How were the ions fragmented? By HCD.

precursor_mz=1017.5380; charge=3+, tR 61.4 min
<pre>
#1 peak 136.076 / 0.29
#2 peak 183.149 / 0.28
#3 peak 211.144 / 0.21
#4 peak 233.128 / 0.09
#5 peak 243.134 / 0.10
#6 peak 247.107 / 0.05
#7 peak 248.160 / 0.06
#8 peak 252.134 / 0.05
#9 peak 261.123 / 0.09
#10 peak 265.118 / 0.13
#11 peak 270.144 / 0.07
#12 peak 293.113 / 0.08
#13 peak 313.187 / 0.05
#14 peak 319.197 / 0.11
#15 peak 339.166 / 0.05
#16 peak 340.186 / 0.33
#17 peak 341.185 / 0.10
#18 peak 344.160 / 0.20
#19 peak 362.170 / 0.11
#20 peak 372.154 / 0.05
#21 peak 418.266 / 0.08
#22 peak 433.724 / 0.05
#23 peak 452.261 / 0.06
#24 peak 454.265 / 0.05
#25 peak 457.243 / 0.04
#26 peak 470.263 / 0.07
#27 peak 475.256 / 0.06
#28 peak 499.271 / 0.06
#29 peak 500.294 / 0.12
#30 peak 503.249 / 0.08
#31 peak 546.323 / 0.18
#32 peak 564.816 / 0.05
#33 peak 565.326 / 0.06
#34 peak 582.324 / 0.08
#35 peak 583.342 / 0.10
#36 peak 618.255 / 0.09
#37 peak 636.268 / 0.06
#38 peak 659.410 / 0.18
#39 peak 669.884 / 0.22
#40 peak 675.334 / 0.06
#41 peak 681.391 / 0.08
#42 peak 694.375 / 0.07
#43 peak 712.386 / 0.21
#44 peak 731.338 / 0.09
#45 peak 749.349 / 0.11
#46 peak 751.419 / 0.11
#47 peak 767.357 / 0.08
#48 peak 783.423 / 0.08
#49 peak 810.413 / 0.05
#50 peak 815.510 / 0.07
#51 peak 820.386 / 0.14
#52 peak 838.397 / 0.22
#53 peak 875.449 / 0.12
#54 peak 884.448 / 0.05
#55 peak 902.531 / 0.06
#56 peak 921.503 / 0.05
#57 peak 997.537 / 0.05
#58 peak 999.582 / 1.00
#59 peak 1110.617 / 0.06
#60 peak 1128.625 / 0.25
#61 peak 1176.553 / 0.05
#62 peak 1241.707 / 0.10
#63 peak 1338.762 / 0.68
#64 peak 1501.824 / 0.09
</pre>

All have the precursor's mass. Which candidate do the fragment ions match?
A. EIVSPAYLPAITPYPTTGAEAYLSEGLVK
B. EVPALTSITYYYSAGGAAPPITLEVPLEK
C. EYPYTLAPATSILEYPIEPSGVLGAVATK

C, namely EYPYTLAPATSILEYPIEPSGVLGAVATK. b and y ion matches: 1 for A, 0 for B and 18 for C.

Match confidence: near certain, 99%
Assignments: 999.582 = y(11), 1338.762 = y(14), 340.186 = internal PIE, 136.076 = imm. Y, 183.149 = internal PI-28, 1128.625 = y(12), 669.884 = y(14)^2+, 838.397 = b(7), 211.144 = internal PI, 546.323 = y(6), 659.410 = y(7), 820.386 = b(7)-18, 265.118 = a(2), 500.294 = y(11)^2+, 319.197 = y(3), 751.419 = y(15)^2+, 749.349 = b(6)-18, 362.170 = a(3), 243.134 = internal LE, 583.342 = internal PATSIL, 1241.707 = y(13), 233.128 = internal YP-28, 261.123 = internal YP, 1501.824 = y(15), 767.357 = b(6), 418.266 = y(4), 293.113 = b(2), 503.249 = internal LEYP, 270.144 = internal PAT, 470.263 = internal PATSI, 636.268 = b(5)-18, 248.160 = y(2), 902.531 = y(10), 475.256 = internal PYTL, 1110.617 = y(12)-18, 252.134 = internal PAT-18, 564.816 = y(12)^2+, 1176.553 = b(11)-18, 454.265 = internal PSGVL, 372.154 = b(3)-18